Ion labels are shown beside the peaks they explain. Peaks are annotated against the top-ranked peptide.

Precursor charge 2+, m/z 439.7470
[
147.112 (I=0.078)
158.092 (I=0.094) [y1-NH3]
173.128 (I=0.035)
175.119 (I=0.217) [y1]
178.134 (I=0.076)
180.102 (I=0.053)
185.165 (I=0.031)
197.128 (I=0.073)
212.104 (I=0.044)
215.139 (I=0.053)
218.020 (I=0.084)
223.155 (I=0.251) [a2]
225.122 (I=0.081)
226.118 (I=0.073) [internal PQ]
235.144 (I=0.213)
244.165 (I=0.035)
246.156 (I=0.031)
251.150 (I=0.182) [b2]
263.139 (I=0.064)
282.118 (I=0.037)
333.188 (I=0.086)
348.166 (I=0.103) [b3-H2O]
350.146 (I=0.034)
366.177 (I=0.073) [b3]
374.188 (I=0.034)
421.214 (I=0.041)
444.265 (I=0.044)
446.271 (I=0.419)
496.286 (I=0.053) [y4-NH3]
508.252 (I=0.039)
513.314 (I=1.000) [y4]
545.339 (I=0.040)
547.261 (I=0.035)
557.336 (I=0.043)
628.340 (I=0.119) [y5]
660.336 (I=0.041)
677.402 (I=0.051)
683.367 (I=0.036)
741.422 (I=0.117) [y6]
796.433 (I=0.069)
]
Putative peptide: HLDPQLR, probability 0.95
Mods: none; Formula: C38H63N13O11; Calculated monoisotopic mass: 877.4770 Da; Error: +2.8 ppm; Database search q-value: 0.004; Source protein: Pyruvate carboxylase, mitochondrial (PC, P11498); Protein's organism: Homo sapiens; Measured neutral mass: 877.479 Da; Order not fixed by the main ion series: P4-L6

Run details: Species of origin: Homo sapiens. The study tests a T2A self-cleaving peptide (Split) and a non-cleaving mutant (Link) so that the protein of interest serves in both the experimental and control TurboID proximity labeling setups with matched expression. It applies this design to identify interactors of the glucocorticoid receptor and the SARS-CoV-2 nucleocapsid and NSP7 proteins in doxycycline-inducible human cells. Protease used: trypsin. Instrument = Q Exactive HF. Charge deconvolution was applied to those fragments whose charge was readable.